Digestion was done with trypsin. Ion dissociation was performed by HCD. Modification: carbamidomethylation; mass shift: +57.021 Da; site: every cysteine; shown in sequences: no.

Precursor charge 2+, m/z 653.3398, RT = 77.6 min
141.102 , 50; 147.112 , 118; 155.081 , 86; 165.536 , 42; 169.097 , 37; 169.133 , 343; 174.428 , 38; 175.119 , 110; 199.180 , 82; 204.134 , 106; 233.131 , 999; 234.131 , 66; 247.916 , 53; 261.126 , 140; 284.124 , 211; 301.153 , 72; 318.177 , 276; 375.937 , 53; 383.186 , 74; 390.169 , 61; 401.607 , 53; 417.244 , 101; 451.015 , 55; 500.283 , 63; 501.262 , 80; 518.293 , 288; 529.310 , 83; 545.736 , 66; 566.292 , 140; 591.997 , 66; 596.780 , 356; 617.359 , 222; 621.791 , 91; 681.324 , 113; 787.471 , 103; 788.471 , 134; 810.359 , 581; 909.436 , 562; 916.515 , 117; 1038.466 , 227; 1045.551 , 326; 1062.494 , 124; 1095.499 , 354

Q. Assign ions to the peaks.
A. {"147.112": "y1 +K", "204.134": "y2 +G", "318.177": "y3 +N", "417.244": "y4 +V", "518.293": "y5 +T", "617.359": "y6 +V", "787.471": "y8 +GL", "916.515": "y9 +E", "1045.551": "y10 +E", "261.126": "b2 +M[+15.9949]I", "390.169": "b3 +E", "301.153": "y3-NH3", "500.283": "y5-H2O", "501.262": "y5-NH3", "233.131": "a2"}

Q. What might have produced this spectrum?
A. M[+15.9949]IEEGLVTVNGK (99%)

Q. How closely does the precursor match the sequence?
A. With a calculated m/z of 653.3396, the error comes to +0.3 ppm.

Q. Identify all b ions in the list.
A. b2 and b3.

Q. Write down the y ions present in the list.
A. y1, y2, y3, y4, y5, y6, y8, y9 and y10.

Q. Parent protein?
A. Pseudouridylate synthase (B9G79_03090, A0A1Z3N574, Bdellovibrio bacteriovorus), residues 30 to 41.